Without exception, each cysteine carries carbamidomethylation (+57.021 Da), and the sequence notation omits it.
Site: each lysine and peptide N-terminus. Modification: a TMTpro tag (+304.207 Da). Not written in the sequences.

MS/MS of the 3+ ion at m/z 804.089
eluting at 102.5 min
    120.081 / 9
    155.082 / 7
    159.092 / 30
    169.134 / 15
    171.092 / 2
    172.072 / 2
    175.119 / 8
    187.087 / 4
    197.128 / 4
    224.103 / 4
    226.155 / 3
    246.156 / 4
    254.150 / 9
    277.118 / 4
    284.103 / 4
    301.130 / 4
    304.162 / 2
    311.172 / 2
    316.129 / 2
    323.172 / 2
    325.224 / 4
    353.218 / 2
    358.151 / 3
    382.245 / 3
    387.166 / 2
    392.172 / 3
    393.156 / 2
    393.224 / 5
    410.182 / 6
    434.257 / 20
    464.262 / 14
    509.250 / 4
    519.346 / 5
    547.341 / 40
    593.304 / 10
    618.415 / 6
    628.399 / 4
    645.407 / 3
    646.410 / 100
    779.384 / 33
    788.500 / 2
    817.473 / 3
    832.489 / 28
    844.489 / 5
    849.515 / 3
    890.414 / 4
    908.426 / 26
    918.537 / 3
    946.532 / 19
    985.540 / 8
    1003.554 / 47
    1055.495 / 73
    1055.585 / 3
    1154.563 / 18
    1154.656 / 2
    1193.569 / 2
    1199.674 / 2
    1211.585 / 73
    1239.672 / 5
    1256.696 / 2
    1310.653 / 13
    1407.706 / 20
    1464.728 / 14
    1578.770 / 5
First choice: Q[Deamidated]IVWNGPVGVFEWEAFAR
P(correct): 99%
Explained intensity: 92%; Protein: Phosphoglycerate kinase 1 (Pgk1, P16617); Precursor neutral mass: 2409.245 Da; Residues the ladder does not order: none
Labelled peaks:
120.081: Imm-F
155.082: GP internal
159.092: Imm-W
169.134: PV-CO internal
172.072: NG internal
175.119: y1
197.128: PV internal
246.156: y2
254.150: GPV internal
277.118: FE internal
301.130: WN internal
311.172: GPVG internal
316.129: EW internal
353.218: PVGV internal
358.151: WNG internal
387.166: WEA internal
393.224: y3
434.257: b1
464.262: y4
519.346: a2
547.341: b2
593.304: y5
618.415: a3
628.399: b3-H2O
646.410: b3
779.384: y6
832.489: b4
890.414: y7-H2O
908.426: y7
918.537: a5
946.532: b5
985.540: b6-H2O
1003.554: b6
1055.495: y8
1154.563: y9
1193.569: y10-H2O
1199.674: b8
1211.585: y10
1239.672: b9-NH3
1256.696: b9
1310.653: y11
1407.706: y12
1464.728: y13
1578.770: y14

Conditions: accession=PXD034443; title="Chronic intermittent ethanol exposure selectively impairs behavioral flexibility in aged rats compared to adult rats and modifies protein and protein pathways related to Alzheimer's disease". The sample analysed here came from Rattus norvegicus. Experimental condition: material: hippocampus; time: aged (70 weeks old at start); tmt mix: ethanol gavage and water gavage rats; fraction: 7. For digestion, trypsin was used. Instrument for these spectra: Q Exactive HF.